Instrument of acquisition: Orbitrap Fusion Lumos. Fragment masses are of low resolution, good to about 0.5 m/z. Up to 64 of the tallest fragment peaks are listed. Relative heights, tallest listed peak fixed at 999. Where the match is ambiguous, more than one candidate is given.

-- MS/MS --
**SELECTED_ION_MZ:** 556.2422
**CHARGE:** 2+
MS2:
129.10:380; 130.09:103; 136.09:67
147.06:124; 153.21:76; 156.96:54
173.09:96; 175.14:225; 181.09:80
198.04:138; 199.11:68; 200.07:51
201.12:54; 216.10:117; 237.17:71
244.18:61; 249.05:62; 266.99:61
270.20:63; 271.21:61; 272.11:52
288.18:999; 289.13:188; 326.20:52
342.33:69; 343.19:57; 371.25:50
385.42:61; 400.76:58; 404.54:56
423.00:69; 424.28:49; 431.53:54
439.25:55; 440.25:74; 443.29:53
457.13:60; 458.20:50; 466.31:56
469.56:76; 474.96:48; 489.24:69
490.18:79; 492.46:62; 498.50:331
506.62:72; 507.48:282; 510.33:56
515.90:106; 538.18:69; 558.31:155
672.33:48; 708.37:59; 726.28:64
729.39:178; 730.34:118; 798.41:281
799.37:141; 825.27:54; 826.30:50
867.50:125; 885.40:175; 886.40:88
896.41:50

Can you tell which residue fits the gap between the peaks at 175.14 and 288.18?
The gap equals 113.04 and corresponds to leucine or isoleucine (L/I), which has a residue mass of 113.08.

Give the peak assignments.
y1	175.14
y2	288.18
y6	672.33
y7	729.39
y8	896.41
b2	216.10
b4	440.25
y8-H3PO4	798.41
y9-H3PO4	885.40
b2-H2O	198.04
b4-H3PO4	342.33
b5-H3PO4	457.13
b5-NH3	538.18
b8-H3PO4	726.28
precursor-H3PO4 2+	507.48
y8-H3PO4 13C	799.37
y9-H3PO4 13C	886.40

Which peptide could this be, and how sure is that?
KSS(ph)GDGPDLR
Confidence in the match: confident, 99%

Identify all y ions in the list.
y1, y2, y6, y7 and y8.

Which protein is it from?
Nitric oxide synthase 1 (Nos1, Q9Z0J4), residues 856 to 865.

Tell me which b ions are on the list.
b2 and b4.

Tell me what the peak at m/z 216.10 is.
The peak at m/z 216.10 is b2: the first 2 residues (KS), charge 1+.